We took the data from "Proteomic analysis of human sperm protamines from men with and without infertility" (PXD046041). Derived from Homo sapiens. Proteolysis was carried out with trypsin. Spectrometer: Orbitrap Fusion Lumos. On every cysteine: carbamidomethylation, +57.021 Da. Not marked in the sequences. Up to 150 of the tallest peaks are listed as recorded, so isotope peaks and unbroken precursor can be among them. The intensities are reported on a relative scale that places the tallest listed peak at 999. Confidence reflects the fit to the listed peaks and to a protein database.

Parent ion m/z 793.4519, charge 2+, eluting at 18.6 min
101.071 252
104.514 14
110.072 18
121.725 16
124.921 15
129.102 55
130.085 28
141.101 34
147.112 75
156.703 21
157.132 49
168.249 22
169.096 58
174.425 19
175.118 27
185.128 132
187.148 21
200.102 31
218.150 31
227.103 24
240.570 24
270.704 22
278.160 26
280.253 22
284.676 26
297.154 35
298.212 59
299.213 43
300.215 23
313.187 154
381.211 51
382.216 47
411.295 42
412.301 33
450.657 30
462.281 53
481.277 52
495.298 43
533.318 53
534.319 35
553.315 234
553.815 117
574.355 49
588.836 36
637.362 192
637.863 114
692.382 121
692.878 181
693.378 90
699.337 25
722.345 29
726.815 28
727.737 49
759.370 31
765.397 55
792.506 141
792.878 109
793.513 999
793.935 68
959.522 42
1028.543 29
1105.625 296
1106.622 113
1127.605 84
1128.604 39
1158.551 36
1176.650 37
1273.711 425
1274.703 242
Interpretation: LAQPAPYSAIKEAVK
Chance of being right: 90%
Formula: C73H120N18O21
Calculated monoisotopic mass: 1584.8875 Da
Source protein: Glyceraldehyde-3-phosphate dehydrogenase, testis-specific (GAPDHS, O14556)
Residues: 321-335
Protein's organism: Homo sapiens
Observed mass: 1584.889 Da
Matched peaks: 1273.71 [y12]; 1105.63 [y10]; 101.07 [imm Q]; 553.32 [y10++]; 637.36 [y12++]; 692.88 [y13-NH3++]; 313.19 [b3]; 185.13 [b2]; 692.38 [y13-H2O++]; 553.82 [y10++ iso1]; 637.86 [y12++ iso1]; 1106.62 [y10 iso1]; 693.38 [y13-NH3++ iso1]; 147.11 [y1]; 169.10 [PA internal]; 129.10 [y1-H2O]; 481.28 [b5]; 157.13 [a2]; 574.36 [y5]; 1176.65 [y11]; 588.84 [y11++]; 297.15 [AQP internal]; 141.10 [PA-CO internal]; 200.10 [AQ internal]; 130.09 [y1-NH3]